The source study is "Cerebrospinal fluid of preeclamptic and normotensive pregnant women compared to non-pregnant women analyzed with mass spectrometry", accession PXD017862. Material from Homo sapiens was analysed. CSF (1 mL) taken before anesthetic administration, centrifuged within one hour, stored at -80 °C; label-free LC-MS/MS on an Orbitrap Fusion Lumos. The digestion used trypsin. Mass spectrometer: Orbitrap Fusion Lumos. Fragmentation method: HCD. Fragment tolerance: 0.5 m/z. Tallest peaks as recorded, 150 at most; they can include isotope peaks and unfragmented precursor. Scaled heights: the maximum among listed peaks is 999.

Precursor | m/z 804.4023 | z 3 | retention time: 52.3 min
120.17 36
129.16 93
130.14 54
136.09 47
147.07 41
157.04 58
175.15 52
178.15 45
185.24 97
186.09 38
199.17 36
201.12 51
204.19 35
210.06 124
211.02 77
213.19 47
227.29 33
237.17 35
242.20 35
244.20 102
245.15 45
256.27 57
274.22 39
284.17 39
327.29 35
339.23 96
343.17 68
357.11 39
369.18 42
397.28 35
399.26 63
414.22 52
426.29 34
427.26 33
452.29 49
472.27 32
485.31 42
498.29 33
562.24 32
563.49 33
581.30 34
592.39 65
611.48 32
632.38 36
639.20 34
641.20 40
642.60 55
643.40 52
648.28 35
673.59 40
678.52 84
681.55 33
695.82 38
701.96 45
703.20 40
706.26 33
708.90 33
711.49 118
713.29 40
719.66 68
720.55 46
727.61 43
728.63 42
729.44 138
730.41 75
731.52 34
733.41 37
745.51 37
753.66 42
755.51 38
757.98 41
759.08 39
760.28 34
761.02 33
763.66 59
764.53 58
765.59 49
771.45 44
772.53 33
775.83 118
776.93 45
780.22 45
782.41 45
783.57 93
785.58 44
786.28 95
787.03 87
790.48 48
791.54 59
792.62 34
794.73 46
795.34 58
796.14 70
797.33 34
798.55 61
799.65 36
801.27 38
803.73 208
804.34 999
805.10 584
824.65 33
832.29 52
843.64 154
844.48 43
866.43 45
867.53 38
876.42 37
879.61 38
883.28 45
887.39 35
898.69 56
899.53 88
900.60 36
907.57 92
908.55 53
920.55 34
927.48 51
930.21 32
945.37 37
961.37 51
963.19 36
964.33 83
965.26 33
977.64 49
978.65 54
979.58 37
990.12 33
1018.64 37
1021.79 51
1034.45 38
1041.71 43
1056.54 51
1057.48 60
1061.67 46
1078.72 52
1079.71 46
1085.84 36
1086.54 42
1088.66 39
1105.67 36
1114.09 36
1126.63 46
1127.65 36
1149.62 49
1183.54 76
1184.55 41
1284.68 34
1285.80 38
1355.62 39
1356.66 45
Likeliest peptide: LAANDLQGCAVATGPYHPIWTGR
Assignment confidence: high, 99%
PTMs: none
Calculated mass: 2410.1852 Da
Protein: Reticulon-4 receptor (RTN4R, Q9BZR6)
Residues: 301-323
Protein's organism: Homo sapiens
Order taken from the database: A10-V11, P15-Y16, I19-G22
Peaks accounted for: immonium Y at 136.09, y1 at 175.15, b2 at 185.24, b3 at 256.27, b5 at 485.31, y5 at 632.38, y12++ at 678.52, y6 at 729.44, y6 13C at 730.41, y14++ at 763.66, b8 at 783.57, parent-H2O+++ at 798.55, y16++ at 843.64, y7 at 866.43, y17++ at 907.57, y18++ at 964.33, y19++ at 1021.79, b11 at 1056.54, y20++ at 1078.72, y21++ at 1114.09, y9 at 1126.63, y22++ at 1149.62, y10 at 1183.54, y10 13C at 1184.55, y11 at 1284.68, b14 at 1285.80, y12 at 1355.62